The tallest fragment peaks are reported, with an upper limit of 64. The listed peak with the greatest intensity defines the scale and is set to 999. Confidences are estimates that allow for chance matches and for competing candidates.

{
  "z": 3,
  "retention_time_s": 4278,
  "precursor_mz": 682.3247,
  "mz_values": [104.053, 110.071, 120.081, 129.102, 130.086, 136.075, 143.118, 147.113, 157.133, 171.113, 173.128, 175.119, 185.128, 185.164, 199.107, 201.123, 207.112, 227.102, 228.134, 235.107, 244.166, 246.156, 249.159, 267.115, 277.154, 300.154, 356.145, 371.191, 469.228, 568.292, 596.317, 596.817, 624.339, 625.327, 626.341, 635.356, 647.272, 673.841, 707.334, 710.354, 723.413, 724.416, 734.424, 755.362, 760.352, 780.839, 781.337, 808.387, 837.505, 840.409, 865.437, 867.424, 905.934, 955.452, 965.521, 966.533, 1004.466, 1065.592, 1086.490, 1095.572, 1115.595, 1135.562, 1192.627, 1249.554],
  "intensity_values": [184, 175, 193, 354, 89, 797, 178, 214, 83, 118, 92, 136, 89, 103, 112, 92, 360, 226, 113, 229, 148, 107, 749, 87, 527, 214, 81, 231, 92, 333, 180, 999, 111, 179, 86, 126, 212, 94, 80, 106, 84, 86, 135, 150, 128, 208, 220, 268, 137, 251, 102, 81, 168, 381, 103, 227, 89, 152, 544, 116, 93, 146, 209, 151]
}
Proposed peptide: AYMGIC[Carbamidomethyl]YAHLGQYEAAVK
Assignment confidence: fairly confident, 90%
Formula: C92H137N23O26S2 | Calculated monoisotopic mass: 2043.9547 Da | Neutral mass: 2043.952 Da
Assigned peaks:
m/z 104.053: immonium M
m/z 110.071: immonium H
m/z 129.102: y1-H2O
m/z 130.086: y1-NH3
m/z 136.075: immonium Y
m/z 147.113: y1
m/z 207.112: a2
m/z 235.107: b2
m/z 755.362: y13++
m/z 840.409: y15++
m/z 865.437: y8
m/z 905.934: y16++
m/z 1115.595: y10
Apparently also in the isolation window: ADIALPC[Carbamidomethyl]ATQNELNGDDAR, charge 3, m/z 681.99; its peaks: y1 175.119, y2 246.156, b3 300.154, b4 371.191, y6 647.272, y7 760.352

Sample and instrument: Digested with trypsin. Tandem mass spectra were obtained on Orbitrap Exploris 480 by means of HCD fragmentation.